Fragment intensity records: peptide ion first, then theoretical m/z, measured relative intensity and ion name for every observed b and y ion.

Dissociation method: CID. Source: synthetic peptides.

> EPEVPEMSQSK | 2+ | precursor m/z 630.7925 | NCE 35
[227.103,4] b2+,
[234.145,7] y2+,
[355.163,1] y6++,
[356.145,2] b3+,
[362.203,4] y3+,
[403.689,32] y7++,
[449.235,40] y4+,
[453.223,10] y8++,
[455.214,18] b4+,
[517.745,12] y9++,
[552.266,2] b5+,
[566.271,11] y10++,
[580.276,22] y5+,
[681.309,1] b6+,
[709.319,7] y6+,
[806.371,999] y7+,
[812.349,1] b7+,
[899.382,1] b8+,
[905.440,13] y8+,
[1027.440,2] b9+,
[1034.482,5] y9+,
[1114.472,6] b10+,
[1131.535,2] y10+

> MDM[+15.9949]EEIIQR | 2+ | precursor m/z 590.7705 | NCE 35
[175.119,130] y1+,
[247.075,85] b2+,
[303.178,473] y2+,
[394.110,148] b3+,
[394.219,148] y6++,
[416.262,999] y3+,
[467.737,871] y7++,
[523.153,154] b4+,
[525.250,326] y8++,
[529.346,439] y4+,
[652.195,201] b5+,
[658.388,484] y5+,
[765.279,519] b6+,
[787.431,490] y6+,
[878.363,372] b7+,
[934.466,277] y7+,
[1006.422,220] b8+,
[1049.493,165] y8+

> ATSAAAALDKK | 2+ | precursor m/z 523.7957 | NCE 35
[147.113,13] y1+,
[173.092,75] b2+,
[260.124,36] b3+,
[275.208,706] y2+,
[323.200,11] y6++,
[331.161,177] b4+,
[358.719,50] y7++,
[390.235,173] y3+,
[394.237,154] y8++,
[402.198,217] b5+,
[437.753,960] y9++,
[450.743,56] b10++,
[473.235,128] b6+,
[488.277,329] y10++,
[503.319,283] y4+,
[544.273,134] b7+,
[574.356,420] y5+,
[645.393,737] y6+,
[657.357,183] b8+,
[716.430,999] y7+,
[772.384,814] b9+,
[787.467,466] y8+,
[874.499,697] y9+,
[900.479,324] b10+,
[975.547,8] y10+

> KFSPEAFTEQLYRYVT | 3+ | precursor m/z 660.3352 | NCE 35
[219.134,14] y2+,
[276.171,11] b2+,
[295.153,2] b5++,
[351.184,5] y5++,
[363.203,13] b3+,
[382.197,23] y3+,
[404.205,7] b7++,
[407.727,7] y6++,
[454.729,16] b8++,
[460.255,8] b4+,
[471.756,11] y7++,
[519.251,31] b9++,
[536.277,19] y8++,
[538.298,45] y4+,
[583.280,53] b10++,
[586.801,51] y9++,
[589.298,65] b5+,
[639.822,196] b11++,
[660.335,2] b6+,
[701.362,105] y5+,
[721.354,70] b12++,
[760.375,15] y12++,
[799.404,612] b13++,
[807.404,49] b7+,
[808.901,28] y13++,
[814.446,29] y6+,
[852.417,20] y14++,
[880.936,999] b14++,
[908.451,27] b8+,
[925.952,26] y15++,
[930.470,871] b15++,
[942.504,14] y7+,
[1037.494,20] b9+,
[1071.547,11] y8+,
[1165.552,19] b10+,
[1172.595,7] y9+,
[1278.636,6] b11+

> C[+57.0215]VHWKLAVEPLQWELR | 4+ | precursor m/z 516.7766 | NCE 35
[175.119,12] y1+,
[199.086,2] b3++,
[209.126,3] y3++,
[260.106,2] b2+,
[275.479,15] b6+++,
[288.203,56] y2+,
[292.126,1] b4++,
[299.158,3] b7+++,
[302.166,93] y4++,
[332.181,4] b8+++,
[356.173,3] b5++,
[366.195,104] y5++,
[375.195,8] b9+++,
[397.165,3] b3+,
[407.546,289] b10+++,
[412.715,5] b6++,
[417.246,107] y3+,
[422.737,7] y6++,
[445.241,236] b11+++,
[448.234,14] b7++,
[471.264,19] y7++,
[487.927,999] b12+++,
[497.768,49] b8++,
[535.785,2] y8++,
[562.289,151] b9++,
[583.245,10] b4+,
[585.319,6] y9++,
[592.968,43] b14+++,
[602.333,27] y14+++,
[603.325,575] y4+,
[610.816,227] b10++,
[620.838,3] y10++,
[635.356,10] y15+++,
[667.358,626] b11++,
[677.380,29] y11++,
[711.340,5] b5+,
[731.383,501] y5+,
[731.387,501] b12++,
[824.424,29] b6+,
[824.427,29] b13++,
[834.467,1] y13++,
[844.468,1] y6+,
[888.948,7] b14++,
[895.461,1] b7+,
[941.520,1] y7+,
[945.490,1] b15++,
[994.529,1] b8+,
[1070.563,1] y8+,
[1123.572,3] b9+

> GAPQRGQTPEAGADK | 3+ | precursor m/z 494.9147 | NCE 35
[147.113,1] y1+,
[226.119,11] b3+,
[231.121,1] y5++,
[255.643,1] b5++,
[262.140,2] y2+,
[284.154,6] b6++,
[295.643,1] y6++,
[333.177,1] y3+,
[344.169,153] y7++,
[348.183,43] b7++,
[354.177,5] b4+,
[390.198,78] y4+,
[394.693,29] y8++,
[398.707,143] b8++,
[458.722,1] y9++,
[461.235,11] y5+,
[487.233,1] y10++,
[510.278,5] b5+,
[511.754,5] b10++,
[547.273,9] b11++,
[565.283,33] y11++,
[567.300,5] b6+,
[575.784,1] b12++,
[590.278,9] y6+,
[611.302,3] b13++,
[629.313,39] y12++,
[668.816,97] b14++,
[677.839,999] y13++,
[687.331,159] y7+,
[695.358,13] b7+,
[713.358,1] y14++,
[788.378,28] y8+,
[796.406,53] b8+,
[916.437,1] y9+,
[973.458,4] y10+

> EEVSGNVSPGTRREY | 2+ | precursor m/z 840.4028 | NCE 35
[259.092,35] b2+,
[311.124,6] y2+,
[358.161,56] b3+,
[439.728,28] y7++,
[445.193,17] b4+,
[467.225,61] y3+,
[483.244,25] y8++,
[502.214,2] b5+,
[532.778,47] y9++,
[589.799,39] y10++,
[607.294,11] b12++,
[616.257,21] b6+,
[618.310,61] y11++,
[623.326,16] y4+,
[661.826,54] y12++,
[685.345,196] b13++,
[711.360,999] y13++,
[715.326,35] b7+,
[724.374,10] y5+,
[749.866,631] b14++,
[775.882,655] y14++,
[781.395,12] y6+,
[802.358,37] b8+,
[878.448,70] y7+,
[956.432,5] b10+,
[965.480,41] y8+,
[1057.480,5] b11+,
[1064.548,9] y9+,
[1178.591,5] y10+,
[1213.581,43] b12+,
[1235.613,6] y11+,
[1322.645,9] y12+,
[1421.713,3] y13+

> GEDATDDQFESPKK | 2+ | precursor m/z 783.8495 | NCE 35
[275.208,49] y2+,
[302.098,150] b3+,
[372.261,284] y3+,
[373.135,109] b4+,
[432.235,6] y7++,
[459.293,658] y4+,
[474.183,101] b5+,
[489.748,31] y8++,
[547.262,36] y9++,
[588.335,260] y5+,
[589.210,178] b6+,
[597.786,174] y10++,
[633.304,873] y11++,
[690.818,999] y12++,
[704.237,239] b7+,
[710.797,18] b13++,
[735.404,399] y6+,
[755.339,42] y13++,
[832.296,87] b8+,
[863.462,752] y7+,
[978.489,891] y8+,
[979.364,252] b9+,
[1093.516,755] y9+,
[1108.406,273] b10+,
[1194.564,693] y10+,
[1195.439,390] b11+,
[1265.601,96] y11+,
[1292.491,14] b12+,
[1380.628,117] y12+,
[1420.586,96] b13+,
[1509.670,1] y13+

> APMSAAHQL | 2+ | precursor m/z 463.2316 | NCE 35
[132.102,8] y1+,
[169.097,28] b2+,
[260.160,33] y2+,
[270.150,8] y5++,
[300.138,21] b3+,
[333.655,52] b7++,
[379.187,98] y7++,
[387.170,58] b4+,
[397.219,999] y3+,
[397.684,999] b8++,
[427.713,316] y8++,
[458.207,4] b5+,
[468.257,8] y4+,
[529.244,21] b6+,
[539.294,50] y5+,
[626.326,107] y6+,
[666.303,50] b7+,
[757.366,78] y7+,
[794.361,92] b8+,
[854.419,4] y8+

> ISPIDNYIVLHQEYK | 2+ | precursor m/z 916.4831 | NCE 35
[298.176,5] b3+,
[310.176,27] y2+,
[411.260,5] b4+,
[439.219,12] y3+,
[526.287,14] b5+,
[567.277,51] y4+,
[596.822,1] y9++,
[633.348,1] b11++,
[640.330,7] b6+,
[653.843,12] y10++,
[704.336,158] y5+,
[711.357,25] y11++,
[761.899,7] b13++,
[803.393,23] b7+,
[816.425,999] y13++,
[817.420,258] y6+,
[843.430,17] b14++,
[859.941,112] y14++,
[916.477,1] b8+,
[916.489,1] y7+,
[1015.546,38] b9+,
[1029.573,104] y8+,
[1128.630,24] b10+,
[1192.636,38] y9+,
[1265.689,47] b11+,
[1306.679,85] y10+,
[1393.747,18] b12+,
[1421.706,48] y11+,
[1522.790,46] b13+,
[1534.790,6] y12+,
[1631.843,13] y13+,
[1685.853,11] b14+,
[1718.875,1] y14+

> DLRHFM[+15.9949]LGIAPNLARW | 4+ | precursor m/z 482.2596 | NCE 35
[174.764,1] b4+++,
[216.621,1] y3++,
[223.787,1] b5+++,
[261.643,1] b4++,
[272.799,1] b6+++,
[310.494,1] b7+++,
[330.185,3] y5++,
[361.198,5] y2+,
[408.695,11] b6++,
[414.230,21] y7++,
[432.235,709] y3+,
[461.240,74] b12+++,
[465.237,26] b7++,
[470.772,2] y8++,
[499.283,470] y9++,
[514.606,1] y13+++,
[522.613,35] b14+++,
[545.319,320] y4+,
[566.640,2] y14+++,
[585.808,999] b10++,
[604.335,4] y15+++,
[629.342,2] y11++,
[634.334,21] b11++,
[659.362,106] y5+,
[669.347,6] b5+,
[691.356,832] b12++,
[747.898,20] b13++,
[756.415,26] y6+,
[771.406,1] y13++,
[783.417,1] b14++,
[816.382,5] b6+,
[827.452,1] y7+,
[849.456,1] y14++,
[861.467,1] b15++,
[905.999,1] y15++,
[929.466,2] b7+,
[986.488,6] b8+,
[997.558,1] y9+,
[1099.572,9] b9+,
[1110.642,1] y10+,
[1170.609,13] b10+

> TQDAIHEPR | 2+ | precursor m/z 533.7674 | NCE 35
[175.119,92] y1+,
[230.114,151] b2+,
[269.640,29] y4++,
[272.172,999] y2+,
[326.182,13] y5++,
[345.140,153] b3+,
[361.701,33] y6++,
[398.185,51] b7++,
[401.214,267] y3+,
[416.178,143] b4+,
[419.214,202] y7++,
[483.244,68] y8++,
[529.262,7] b5+,
[538.273,57] y4+,
[651.357,209] y5+,
[666.321,188] b6+,
[722.394,208] y6+,
[795.363,880] b7+,
[837.421,597] y7+,
[892.416,22] b8+,
[965.480,6] y8+